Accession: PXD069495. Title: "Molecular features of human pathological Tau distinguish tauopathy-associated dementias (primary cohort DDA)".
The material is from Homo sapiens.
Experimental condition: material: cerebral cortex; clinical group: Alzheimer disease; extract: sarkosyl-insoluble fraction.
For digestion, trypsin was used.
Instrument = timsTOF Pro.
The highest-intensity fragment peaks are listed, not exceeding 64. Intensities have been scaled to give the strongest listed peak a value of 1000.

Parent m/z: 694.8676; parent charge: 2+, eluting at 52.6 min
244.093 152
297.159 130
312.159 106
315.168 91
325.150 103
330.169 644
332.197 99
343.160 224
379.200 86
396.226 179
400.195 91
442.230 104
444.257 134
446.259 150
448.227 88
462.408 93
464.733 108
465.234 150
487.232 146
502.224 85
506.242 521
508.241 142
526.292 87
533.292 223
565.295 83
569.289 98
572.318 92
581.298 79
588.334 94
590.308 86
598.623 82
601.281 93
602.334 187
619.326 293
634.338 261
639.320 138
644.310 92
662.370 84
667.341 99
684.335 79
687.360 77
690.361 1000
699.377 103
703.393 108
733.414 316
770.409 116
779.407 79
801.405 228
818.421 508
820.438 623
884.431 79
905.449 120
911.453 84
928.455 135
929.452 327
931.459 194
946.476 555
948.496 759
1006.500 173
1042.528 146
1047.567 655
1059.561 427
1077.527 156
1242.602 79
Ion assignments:
b(3)-H2O 312.159
y(3)-NH3 315.168
b(3) 330.169
y(3) 332.197
y(8)-NH3²⁺ 465.234
int QALC[Propionamide] 487.232
y(4) 506.242
y(5) 619.326
y(6) 690.361
b(6) 699.377
b(7) 770.409
y(7)-NH3 801.405
y(7) 818.421
y(8)-NH3 929.452
y(8) 946.476
y(9)-NH3 1042.528
y(9) 1059.561
b(11) 1242.602
Ranked matches:
  SELLQQALC[Propionamide]NAK (99%)
Mods: propionamide on C9
Precursor mass error: +5.5 ppm
Matched intensity: 43%
Backbone bonds with an ion: 8 of 11
Protein's organism: Homo sapiens
Stretches of unproven order: S1-L3, N10-A11
Probable co-eluting peptide: ENVVQSVTSVAEK, charge 2, m/z 695.37; its peaks: b(2) 244.093, b(3) 343.160, b(4) 442.230, y(4) 446.259, y(5) 533.292, y(7) 733.414, y(8) 820.438, y(10) 1047.567